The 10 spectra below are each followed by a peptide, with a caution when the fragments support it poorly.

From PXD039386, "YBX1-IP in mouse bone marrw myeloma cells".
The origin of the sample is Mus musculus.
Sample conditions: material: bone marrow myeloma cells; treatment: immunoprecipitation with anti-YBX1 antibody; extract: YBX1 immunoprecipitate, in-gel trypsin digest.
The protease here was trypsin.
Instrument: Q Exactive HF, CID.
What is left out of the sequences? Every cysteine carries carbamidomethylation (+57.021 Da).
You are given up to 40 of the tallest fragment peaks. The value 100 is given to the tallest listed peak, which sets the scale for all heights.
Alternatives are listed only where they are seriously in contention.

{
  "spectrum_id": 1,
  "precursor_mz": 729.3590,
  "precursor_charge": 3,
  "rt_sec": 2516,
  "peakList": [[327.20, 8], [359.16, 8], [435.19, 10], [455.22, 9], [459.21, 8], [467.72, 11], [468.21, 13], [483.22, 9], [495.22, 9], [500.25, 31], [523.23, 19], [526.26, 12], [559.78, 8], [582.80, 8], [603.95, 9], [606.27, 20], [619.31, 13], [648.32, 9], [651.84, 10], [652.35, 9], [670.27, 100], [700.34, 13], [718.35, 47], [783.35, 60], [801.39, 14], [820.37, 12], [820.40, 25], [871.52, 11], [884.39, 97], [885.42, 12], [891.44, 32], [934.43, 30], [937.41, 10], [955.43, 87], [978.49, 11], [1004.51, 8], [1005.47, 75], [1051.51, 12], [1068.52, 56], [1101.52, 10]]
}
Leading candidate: TQGNVFATDAILATLM[Oxidation]SCTR, probability 99%
Elemental formula: C91H152N26O32S2
Calculated mass: 2185.0507 Da
Error: +2.0 ppm
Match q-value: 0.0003
From protein: Eukaryotic translation initiation factor 3 subunit D (Eif3d, O70194)
Interpreted peaks: int(ATDA) = 359.16; int(FATD) = 435.19; b5-NH3 = 483.22; b5 = 500.25; y4 = 523.23; y10-NH3^2 = 582.80; y5-CH4SO = 606.27; y5 = 670.27; b7-H2O = 700.34; b7 = 718.35; y6 = 783.35; b8-H2O = 801.39; y7-CH4SO = 820.40; y7 = 884.39; y8-CH4SO = 891.44; b9 = 934.43; y8 = 955.43; y9-CH4SO = 1004.51; b10 = 1005.47; y9 = 1068.52; b11-NH3 = 1101.52

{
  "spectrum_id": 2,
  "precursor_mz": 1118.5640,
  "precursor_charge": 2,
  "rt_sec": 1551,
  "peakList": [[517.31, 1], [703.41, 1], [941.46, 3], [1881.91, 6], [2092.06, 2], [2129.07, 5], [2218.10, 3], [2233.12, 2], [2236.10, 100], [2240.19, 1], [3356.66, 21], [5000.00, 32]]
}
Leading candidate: SGPLPSSSGSSSSSSQLSVATLGR, probability 60%
Interpreted peaks: y5 = 517.31; y7 = 703.41; y20^2 = 941.46; y20 = 1881.91; y22 = 2092.06; precursor = 2236.10

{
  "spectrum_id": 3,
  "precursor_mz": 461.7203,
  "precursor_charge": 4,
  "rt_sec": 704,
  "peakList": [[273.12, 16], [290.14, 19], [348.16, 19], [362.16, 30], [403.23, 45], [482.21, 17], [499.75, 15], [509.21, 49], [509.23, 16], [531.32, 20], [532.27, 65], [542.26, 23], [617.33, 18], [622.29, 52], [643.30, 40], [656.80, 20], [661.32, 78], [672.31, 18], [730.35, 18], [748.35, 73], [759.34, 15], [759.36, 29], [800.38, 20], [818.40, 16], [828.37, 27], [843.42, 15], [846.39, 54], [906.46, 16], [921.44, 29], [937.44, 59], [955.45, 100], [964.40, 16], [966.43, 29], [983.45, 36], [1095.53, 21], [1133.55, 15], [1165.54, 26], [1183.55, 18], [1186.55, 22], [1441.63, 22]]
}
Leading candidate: HNQELHSHLSEEIDR, probability 99%
Elemental formula: C76H118N26O28
Calculated mass: 1842.8609 Da
Error: -4.8 ppm
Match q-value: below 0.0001
From protein: TRIO and F-actin-binding protein (Triobp, Q99KW3)
Interpreted peaks: y2-NH3 = 273.12; y2 = 290.14; b3-H2O = 362.16; y3 = 403.23; y8^2 = 499.75; b4 = 509.21; y4 = 532.27; b5 = 622.29; y5-H2O = 643.30; b11^2 = 656.80; y5 = 661.32; y6-H2O = 730.35; y6 = 748.35; b6 = 759.36; b7-H2O = 828.37; y7-H2O = 843.42; b7 = 846.39; a8 = 955.45; b8-NH3 = 966.43; b8 = 983.45; b10-H2O = 1165.54; b10 = 1183.55; b12 = 1441.63

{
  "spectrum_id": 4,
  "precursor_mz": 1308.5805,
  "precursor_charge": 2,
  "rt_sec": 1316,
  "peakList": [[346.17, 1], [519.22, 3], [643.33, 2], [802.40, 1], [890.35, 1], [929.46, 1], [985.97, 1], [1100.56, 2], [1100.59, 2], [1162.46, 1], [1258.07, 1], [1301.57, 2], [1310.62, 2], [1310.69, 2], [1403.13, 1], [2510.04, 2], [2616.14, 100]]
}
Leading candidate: LEEVTAGTQLGPEEPCEQEDDNR, probability 60%
Interpreted peaks: y4 = 519.22; b6 = 643.33; b9 = 929.46; y9 = 1162.46; precursor = 2616.14

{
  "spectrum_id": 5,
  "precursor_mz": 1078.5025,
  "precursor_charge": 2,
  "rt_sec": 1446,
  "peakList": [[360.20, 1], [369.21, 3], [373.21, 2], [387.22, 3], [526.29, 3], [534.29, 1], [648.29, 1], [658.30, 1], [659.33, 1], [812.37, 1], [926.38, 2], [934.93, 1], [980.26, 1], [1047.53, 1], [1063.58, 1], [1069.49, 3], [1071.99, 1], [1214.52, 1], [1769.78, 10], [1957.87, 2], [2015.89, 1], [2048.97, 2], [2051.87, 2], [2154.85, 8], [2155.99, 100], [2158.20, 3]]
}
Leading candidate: SLSVPTDSGVTSVDYDEEQK, probability 60%
Interpreted peaks: b4-H2O = 369.21; b4 = 387.22; y5 = 648.29; y7 = 926.38; y17^2 = 934.93; precursor-H2O^2 = 1069.49; y16 = 1769.78; precursor = 2155.99

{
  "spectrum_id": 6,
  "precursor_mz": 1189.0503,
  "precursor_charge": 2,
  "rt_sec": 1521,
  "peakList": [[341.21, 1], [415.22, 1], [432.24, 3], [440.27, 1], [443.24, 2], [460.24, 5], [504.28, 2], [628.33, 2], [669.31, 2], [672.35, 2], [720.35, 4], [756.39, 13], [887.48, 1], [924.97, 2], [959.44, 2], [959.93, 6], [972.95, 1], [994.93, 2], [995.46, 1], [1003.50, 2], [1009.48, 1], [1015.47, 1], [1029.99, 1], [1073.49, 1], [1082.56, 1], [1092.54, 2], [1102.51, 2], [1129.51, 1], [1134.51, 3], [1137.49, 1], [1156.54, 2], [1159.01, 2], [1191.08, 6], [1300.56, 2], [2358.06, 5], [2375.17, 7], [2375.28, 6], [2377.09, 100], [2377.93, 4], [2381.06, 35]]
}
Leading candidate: SSTLAPAQPDGTESEWTDVETR, probability 90%
Elemental formula: C99H153N27O41
Calculated mass: 2376.0717 Da
Error: +6.0 ppm
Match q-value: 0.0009
From protein: Kinesin-like protein KIF23 (Kif23, E9Q5G3)
Interpreted peaks: b5 = 460.24; y4 = 504.28; b7 = 628.33; y6 = 720.35; b8 = 756.39; y17^2 = 959.44; y18^2 = 994.93; precursor = 2377.09

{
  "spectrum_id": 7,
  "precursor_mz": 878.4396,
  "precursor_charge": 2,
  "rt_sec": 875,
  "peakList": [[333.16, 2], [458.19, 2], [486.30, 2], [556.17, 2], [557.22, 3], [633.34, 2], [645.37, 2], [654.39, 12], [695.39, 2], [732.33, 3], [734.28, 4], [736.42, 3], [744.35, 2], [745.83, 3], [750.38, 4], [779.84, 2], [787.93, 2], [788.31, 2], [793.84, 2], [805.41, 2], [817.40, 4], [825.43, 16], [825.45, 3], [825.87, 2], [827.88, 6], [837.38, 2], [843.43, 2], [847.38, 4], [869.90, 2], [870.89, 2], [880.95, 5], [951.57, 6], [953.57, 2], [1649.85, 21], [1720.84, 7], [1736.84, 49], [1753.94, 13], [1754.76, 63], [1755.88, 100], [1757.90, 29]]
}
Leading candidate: QESTGACAPSLPAPNKK, probability 90%
Elemental formula: C73H122N22O26S
Calculated mass: 1754.8621 Da
Error: +1.4 ppm
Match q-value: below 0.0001
From protein: Cingulin-like protein 1 (Cgnl1, Q6AW69)
Interpreted peaks: y4 = 486.30; b6-NH3 = 557.22; y6 = 654.39; b7 = 734.28; y16-H2O^2 = 805.41; y9 = 951.57; precursor = 1755.88

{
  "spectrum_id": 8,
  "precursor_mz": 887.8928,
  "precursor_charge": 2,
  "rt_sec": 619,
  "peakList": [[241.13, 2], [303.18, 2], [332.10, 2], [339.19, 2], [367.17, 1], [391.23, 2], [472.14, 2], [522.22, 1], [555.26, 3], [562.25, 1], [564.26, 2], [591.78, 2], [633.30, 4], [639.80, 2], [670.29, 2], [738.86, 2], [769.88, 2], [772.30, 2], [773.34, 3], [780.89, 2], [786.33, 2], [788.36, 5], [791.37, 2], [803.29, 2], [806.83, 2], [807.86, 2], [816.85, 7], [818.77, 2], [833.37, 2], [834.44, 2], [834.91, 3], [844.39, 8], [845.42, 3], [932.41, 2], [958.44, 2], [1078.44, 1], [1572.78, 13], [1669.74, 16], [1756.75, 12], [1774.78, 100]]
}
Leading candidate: AASHTSDFNPNAGSDQR, probability 99%
Elemental formula: C71H107N25O29
Calculated mass: 1773.7667 Da
Error: +2.5 ppm
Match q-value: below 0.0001
From protein: Ataxin-2 (Atxn2, O70305)
Interpreted peaks: y2 = 303.18; b4 = 367.17; b6 = 555.26; y5 = 562.25; y6 = 633.30; b7 = 670.29; y14^2 = 773.34; y15-H2O^2 = 807.86; y15^2 = 816.85; y8 = 844.39; y9 = 958.44; precursor = 1774.78

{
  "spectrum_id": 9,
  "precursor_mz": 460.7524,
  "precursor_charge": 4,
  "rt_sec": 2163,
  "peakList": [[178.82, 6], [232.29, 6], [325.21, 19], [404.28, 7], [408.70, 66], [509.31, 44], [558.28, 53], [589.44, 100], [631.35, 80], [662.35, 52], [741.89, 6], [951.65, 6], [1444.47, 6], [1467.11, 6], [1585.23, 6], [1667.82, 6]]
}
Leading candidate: YKPHILLSQENTQIR, probability 60%
Interpreted peaks: y5 = 631.35; b11^2 = 662.35

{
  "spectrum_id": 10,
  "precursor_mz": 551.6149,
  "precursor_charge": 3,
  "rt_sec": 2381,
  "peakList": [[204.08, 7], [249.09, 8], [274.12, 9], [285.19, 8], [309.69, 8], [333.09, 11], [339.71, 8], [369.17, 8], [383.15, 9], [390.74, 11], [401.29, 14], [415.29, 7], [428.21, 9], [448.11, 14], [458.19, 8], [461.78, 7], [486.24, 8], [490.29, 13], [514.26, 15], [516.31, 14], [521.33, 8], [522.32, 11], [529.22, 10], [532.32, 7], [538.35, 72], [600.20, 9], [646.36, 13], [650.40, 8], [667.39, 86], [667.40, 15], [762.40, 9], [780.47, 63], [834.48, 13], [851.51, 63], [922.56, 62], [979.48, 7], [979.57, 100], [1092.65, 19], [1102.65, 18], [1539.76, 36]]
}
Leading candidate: ICDGDLGAALEHLLR, probability 99%
Elemental formula: C70H117N21O23S
Calculated mass: 1651.8352 Da
Error: -7.4 ppm
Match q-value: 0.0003
From protein: Putative ATP-dependent RNA helicase DHX57 (Dhx57, Q6P5D3)
Interpreted peaks: b2 = 274.12; int(CDG) = 333.09; y6^2 = 390.74; y3 = 401.29; int(CDGD) = 448.11; y8^2 = 461.78; y9^2 = 490.29; y4-NH3 = 521.33; y4 = 538.35; y5 = 667.39; y6 = 780.47; y7-NH3 = 834.48; y7 = 851.51; y8 = 922.56; y9 = 979.57; y10 = 1092.65; y14 = 1539.76